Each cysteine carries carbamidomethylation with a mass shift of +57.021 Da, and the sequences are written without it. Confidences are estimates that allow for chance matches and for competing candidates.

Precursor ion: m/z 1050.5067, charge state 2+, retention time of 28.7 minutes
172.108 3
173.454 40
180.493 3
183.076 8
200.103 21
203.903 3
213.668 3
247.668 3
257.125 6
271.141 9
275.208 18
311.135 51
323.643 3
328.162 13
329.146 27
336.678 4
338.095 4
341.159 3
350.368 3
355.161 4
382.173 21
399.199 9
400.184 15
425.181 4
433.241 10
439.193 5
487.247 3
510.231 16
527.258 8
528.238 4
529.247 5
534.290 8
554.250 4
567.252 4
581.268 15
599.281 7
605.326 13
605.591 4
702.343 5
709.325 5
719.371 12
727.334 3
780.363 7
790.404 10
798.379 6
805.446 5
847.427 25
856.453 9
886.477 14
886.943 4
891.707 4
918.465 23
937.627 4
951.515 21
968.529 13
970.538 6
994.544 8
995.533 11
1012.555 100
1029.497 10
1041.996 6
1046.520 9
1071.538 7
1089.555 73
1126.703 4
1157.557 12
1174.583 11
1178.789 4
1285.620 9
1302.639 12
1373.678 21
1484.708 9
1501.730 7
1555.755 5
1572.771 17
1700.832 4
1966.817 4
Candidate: EAQAQAQAQQQAGANAGSDKK
Probability correct: 99%
Mods: none; Formula: C83H138N30O34; Theoretical neutral mass: 2098.9992 Da; Precursor mass error: -0.2 ppm; Bonds covered: 15 of 20; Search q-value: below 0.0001; Source protein: Chaperone protein DnaK (dnaK, D5RES0); Residues: 576-596; Measured neutral mass: 2098.999 Da
Annotation: internal AQ-CO 172.108, b2-H2O 183.076, internal AQ 200.103, internal QQ 257.125, internal AQA 271.141, y2 275.208, b3-H2O 311.135, internal QAQ 328.162, b3 329.146, b4-H2O 382.173, internal AQAQ 399.199, b4 400.184, b5-H2O 510.231, b5 528.238, y5 534.290, b6-H2O 581.268, b6 599.281, y6 605.326, y7-NH3 702.343, b7-H2O 709.325, y7 719.371, b7 727.334, b8-H2O 780.363, y8 790.404, b8 798.379, y9 847.427, y10 918.465, y11-NH3 1029.497, parent-NH3^2 1041.996, y11 1046.520, y12-NH3 1157.557, y12 1174.583, y13-NH3 1285.620, y13 1302.639, y14 1373.678, y15-NH3 1484.708, y15 1501.730, y16-NH3 1555.755, y16 1572.771, y17 1700.832

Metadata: The sample comes from Fusobacterium nucleatum subsp. nucleatum ATCC 23726. Sample details: strain: ATCC 23726; material: cells; genome: NZ_CP028109.1. Digestion: trypsin. These are HCD spectra acquired on Orbitrap Fusion.